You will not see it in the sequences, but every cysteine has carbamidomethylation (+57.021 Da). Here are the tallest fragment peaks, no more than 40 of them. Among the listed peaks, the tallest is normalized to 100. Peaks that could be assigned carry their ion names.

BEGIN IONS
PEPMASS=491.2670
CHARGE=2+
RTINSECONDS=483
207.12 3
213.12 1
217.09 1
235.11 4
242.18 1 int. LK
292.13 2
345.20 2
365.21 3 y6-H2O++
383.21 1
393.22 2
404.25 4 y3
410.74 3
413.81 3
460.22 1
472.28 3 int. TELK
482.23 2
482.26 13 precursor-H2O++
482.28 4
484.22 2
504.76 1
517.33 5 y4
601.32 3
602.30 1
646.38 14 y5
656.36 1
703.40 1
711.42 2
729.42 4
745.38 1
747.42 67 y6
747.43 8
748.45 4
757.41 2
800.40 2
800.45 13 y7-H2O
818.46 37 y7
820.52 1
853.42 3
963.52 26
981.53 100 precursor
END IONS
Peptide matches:
- YATELKEK (very strong, 99%)
Modifications: none; Elemental formula: C44H72N10O15; Precursor error: +1.6 ppm; Explained intensity: 74%; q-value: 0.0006; Protein: Complement component C9 (C9, Q3MHN2); Location: 440-447; Neutral mass: 980.519 Da; Stretches of unproven order: K6-K8

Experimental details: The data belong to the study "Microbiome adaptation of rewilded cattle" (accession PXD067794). The sample is from Bos taurus. Conditions of this sample: material: feces; setting: rewilded free-ranging herd, forest and coastal foraging; extract: microbial cell protein, in-gel tryptic digest. Proteins were subjected to digestion with trypsin. The instrument used was timsTOF Pro.